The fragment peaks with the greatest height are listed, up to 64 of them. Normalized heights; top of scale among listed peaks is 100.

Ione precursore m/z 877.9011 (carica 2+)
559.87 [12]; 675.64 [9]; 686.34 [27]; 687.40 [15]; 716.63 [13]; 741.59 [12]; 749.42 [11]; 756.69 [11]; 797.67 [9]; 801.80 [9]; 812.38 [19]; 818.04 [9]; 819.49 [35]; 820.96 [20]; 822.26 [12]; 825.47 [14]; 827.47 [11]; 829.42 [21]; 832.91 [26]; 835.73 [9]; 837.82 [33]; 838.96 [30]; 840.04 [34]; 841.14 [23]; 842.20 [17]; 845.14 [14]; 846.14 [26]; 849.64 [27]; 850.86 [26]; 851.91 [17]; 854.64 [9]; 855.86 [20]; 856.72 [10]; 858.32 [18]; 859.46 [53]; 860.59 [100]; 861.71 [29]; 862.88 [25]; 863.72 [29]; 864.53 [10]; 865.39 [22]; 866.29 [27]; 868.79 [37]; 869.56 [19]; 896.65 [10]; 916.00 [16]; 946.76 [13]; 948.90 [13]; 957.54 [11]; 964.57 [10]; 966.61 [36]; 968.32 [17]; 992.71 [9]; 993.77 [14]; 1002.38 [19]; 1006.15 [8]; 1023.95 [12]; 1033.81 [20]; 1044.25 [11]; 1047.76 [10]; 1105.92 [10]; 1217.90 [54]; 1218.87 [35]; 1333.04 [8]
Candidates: {"MYENPSSSTASDIQPK": 0.90}
Modified residues: none; Monoisotopic mass: 1753.7829 Da; Matched intensity: 18%; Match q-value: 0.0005; Measured neutral mass: 1753.788 Da
What each peak is: y7-NH3 = 741.59, y8 = 859.46, precursor-H2O(2+) = 868.79, b8 = 896.65, y9 = 946.76, y10 = 1033.81, y12 = 1217.90, y12 isotope = 1218.87

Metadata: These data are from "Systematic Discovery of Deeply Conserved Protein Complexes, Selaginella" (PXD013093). organism=Selaginella moellendorffii. Experimental condition: run type: fraction series; material: green tissue; extract: native protein extract, size exclusion chromatography; fraction: SEC fraction 20. Peptides were generated by digestion with trypsin. Acquisition was done on Orbitrap Fusion Lumos. Low-resolution MS/MS; allow 0.5 m/z on fragment masses.